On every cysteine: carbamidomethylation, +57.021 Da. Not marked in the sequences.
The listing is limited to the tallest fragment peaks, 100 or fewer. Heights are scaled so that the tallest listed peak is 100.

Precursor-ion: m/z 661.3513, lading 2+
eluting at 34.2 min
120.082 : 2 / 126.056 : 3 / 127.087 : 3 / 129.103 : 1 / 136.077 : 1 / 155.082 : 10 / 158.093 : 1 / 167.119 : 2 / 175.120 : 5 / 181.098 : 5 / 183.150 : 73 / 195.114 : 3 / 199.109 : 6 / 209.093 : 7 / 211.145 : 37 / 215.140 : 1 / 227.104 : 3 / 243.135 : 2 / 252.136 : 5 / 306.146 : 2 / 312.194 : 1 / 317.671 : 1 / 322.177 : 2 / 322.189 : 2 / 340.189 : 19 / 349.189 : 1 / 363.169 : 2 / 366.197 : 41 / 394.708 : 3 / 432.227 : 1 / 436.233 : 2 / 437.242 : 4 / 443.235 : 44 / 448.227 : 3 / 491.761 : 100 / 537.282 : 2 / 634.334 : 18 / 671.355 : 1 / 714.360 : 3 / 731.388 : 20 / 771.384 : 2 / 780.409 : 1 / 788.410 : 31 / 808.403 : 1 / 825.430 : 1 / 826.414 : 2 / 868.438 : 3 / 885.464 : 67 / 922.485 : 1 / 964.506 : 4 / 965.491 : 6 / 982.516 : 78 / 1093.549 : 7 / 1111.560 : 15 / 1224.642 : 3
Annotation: 175.120 -> y1 +R, 322.189 -> y2 +F, 436.233 -> y3 +N, 537.282 -> y4 +T, 634.334 -> y5 +P, 731.388 -> y6 +P, 366.197 -> y6(2+), 788.410 -> y7 +G, 394.708 -> y7(2+), 885.464 -> y8 +P, 443.235 -> y8(2+), 982.516 -> y9 +P, 491.761 -> y9(2+), 1111.560 -> y10 +E, 1224.642 -> y11 +I, 211.145 -> b2 +PI, 340.189 -> b3 +E, 437.242 -> b4 +P, 158.093 -> y1-NH3, 714.360 -> y6-NH3, 771.384 -> y7-NH3, 868.438 -> y8-NH3, 964.506 -> y9-H2O, 965.491 -> y9-NH3, 1093.549 -> y10-H2O, 322.177 -> b3-H2O, 183.150 -> a2, 312.194 -> a3, 127.087 -> int PG-CO, 155.082 -> int PG, 167.119 -> int PP-CO, 181.098 -> int PT-H2O, 195.114 -> int PP, 199.109 -> int PT, 209.093 -> int EP-H2O, 215.140 -> int IE-CO, 227.104 -> int EP, 243.135 -> int IE, 252.136 -> int PPG, 349.189 -> int PPGP, 363.169 -> int TNF, 120.082 -> immonium F
Leading candidate: PIEPPGPPTNFR [0.99]
Modifications: none
Theoretical neutral mass: 1320.6826 Da
Precursor mass error: +4.1 ppm
Intensity explained: 97%
Backbone bonds with an ion: 11 of 11
Taxon: Homo sapiens

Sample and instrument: The biological material was derived from Homo sapiens. Sample conditions: clinical group: histologically normal; time: adult; material: heart; extract: basic reversed-phase peptide fractionation; method: basic reversed-phase fractionation, LTQ Orbitrap Velos; fraction: 25. Fragmentation technique: HCD.